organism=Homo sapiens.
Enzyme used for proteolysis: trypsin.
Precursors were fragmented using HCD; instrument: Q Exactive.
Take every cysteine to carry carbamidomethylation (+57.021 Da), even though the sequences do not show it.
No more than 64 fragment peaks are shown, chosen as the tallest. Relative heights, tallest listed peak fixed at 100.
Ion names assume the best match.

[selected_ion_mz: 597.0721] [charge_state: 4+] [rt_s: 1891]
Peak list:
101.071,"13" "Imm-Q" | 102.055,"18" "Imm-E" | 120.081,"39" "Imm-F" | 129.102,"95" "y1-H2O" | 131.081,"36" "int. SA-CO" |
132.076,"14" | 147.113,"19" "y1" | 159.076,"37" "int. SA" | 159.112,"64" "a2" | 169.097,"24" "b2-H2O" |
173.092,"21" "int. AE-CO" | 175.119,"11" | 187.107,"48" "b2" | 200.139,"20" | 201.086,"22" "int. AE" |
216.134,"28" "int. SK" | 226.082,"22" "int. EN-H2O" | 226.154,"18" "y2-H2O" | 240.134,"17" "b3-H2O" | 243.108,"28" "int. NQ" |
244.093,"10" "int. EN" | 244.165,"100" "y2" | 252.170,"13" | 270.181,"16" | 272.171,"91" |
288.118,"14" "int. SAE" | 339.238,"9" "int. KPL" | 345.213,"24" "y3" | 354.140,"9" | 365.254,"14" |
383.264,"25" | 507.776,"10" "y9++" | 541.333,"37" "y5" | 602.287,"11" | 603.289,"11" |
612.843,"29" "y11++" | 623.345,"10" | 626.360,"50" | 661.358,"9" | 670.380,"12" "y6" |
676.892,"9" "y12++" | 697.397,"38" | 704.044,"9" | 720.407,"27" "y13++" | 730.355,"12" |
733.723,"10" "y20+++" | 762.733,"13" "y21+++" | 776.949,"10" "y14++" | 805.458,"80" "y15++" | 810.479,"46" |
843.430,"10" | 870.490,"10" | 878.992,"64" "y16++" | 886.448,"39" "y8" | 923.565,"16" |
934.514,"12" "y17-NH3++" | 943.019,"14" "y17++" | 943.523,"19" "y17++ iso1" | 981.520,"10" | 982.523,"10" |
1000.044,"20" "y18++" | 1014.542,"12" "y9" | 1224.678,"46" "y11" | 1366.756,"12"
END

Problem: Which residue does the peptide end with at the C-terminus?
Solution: That is lysine (K).

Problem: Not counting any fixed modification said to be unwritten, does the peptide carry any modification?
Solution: No modifications to list.

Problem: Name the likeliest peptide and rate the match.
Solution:
* VSAENQFGISKPLKSEEPVTPK	confident, 99%

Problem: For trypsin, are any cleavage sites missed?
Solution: 1 in total, after K14.